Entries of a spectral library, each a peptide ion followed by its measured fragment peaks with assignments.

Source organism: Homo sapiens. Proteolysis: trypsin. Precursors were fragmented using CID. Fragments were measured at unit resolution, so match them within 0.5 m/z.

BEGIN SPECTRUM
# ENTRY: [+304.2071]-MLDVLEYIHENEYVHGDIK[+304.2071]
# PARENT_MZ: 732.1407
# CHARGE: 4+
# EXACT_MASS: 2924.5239
1. 437.37:24 = y5(2+)
2. 451.32:66 = y1
3. 452.36:17 = y1 13C
4. 549.22:50 = y11(3+) or b2
5. 564.53:53 = y2
6. 641.20:18
7. 664.43:27 = b3
8. 679.54:20 = y3
9. 690.06:36 = y9(2+)
10. 696.15:17
11. 710.22:25 = b9(2+)
12. 721.51:23
13. 736.52:15 = y4
14. 745.56:21 = y10-18(2+) or b4-18
15. 749.58:17
16. 750.24:25
17. 750.86:37
18. 755.04:38
19. 763.54:32 = b4
20. 774.66:20 = b10(2+)
21. 782.57:19
22. 788.37:100 = b17(3+)
23. 816.85:25
24. 823.11:90 = y11(2+)
25. 823.99:37
26. 826.01:66 = b18(3+)
27. 831.46:20 = b11(2+)
28. 874.69:16
29. 879.60:23 = y12(2+)
30. 896.11:31 = b12(2+)
31. 896.99:16
32. 922.70:36
33. 923.64:29
34. 924.57:35
35. 961.24:17 = y13(2+)
36. 977.86:34 = b13(2+)
37. 1005.58:30 = b6
38. 1027.32:100 = b14(2+)
39. 1028.19:31
40. 1168.72:15 = b7
END SPECTRUM
Conf.: 99%